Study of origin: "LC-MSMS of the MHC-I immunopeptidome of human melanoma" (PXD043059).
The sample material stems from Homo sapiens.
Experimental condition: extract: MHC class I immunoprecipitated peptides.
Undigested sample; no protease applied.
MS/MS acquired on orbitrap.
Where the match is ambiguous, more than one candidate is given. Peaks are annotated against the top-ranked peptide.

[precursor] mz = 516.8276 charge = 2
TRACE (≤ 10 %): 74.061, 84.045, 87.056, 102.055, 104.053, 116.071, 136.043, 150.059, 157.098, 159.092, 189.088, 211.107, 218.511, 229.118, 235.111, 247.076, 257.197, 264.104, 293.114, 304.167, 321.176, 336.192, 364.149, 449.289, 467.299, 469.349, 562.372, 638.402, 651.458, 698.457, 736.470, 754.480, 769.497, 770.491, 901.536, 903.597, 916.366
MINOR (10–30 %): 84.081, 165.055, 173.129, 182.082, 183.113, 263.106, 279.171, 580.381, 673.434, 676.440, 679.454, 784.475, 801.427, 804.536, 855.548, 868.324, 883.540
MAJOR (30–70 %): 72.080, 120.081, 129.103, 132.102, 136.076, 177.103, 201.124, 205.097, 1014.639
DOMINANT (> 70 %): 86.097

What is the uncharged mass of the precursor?
1031.641 Da, from (m/z − 1.00728) × 2.

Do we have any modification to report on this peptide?
No reportable modification.

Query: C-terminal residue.
Residue: leucine or isoleucine (L/I).

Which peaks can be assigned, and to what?
72.080 [immonium V] | 84.045 [immonium E-H2O] | 84.081 [immonium K-NH3] | 86.097 [immonium L/I] | 102.055 [a1] | 120.081 [immonium F] | 129.103 [int. VG-CO] | 132.102 [y1] | 157.098 [int. VG] | 177.103 [int. GF-CO] | 201.124 [a2] | 205.097 [int. GF] | 211.107 [b2-H2O] | 229.118 [b2] | 257.197 [int. KK] | 279.171 [y2] | 304.167 [int. VGF] | 336.192 [y3] | 467.299 [b4-H2O] | 469.349 [int. VKKL] | 580.381 [b5-H2O] | 676.440 [y6] | 679.454 [b6-H2O] | 736.470 [b7-H2O] | 754.480 [b7] | 804.536 [y7] | 883.540 [b8-H2O] | 903.597 [y8]

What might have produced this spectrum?
EVKKLVGFL
P(correct): 0.99
Other contenders: none

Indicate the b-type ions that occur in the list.
b2 and b7.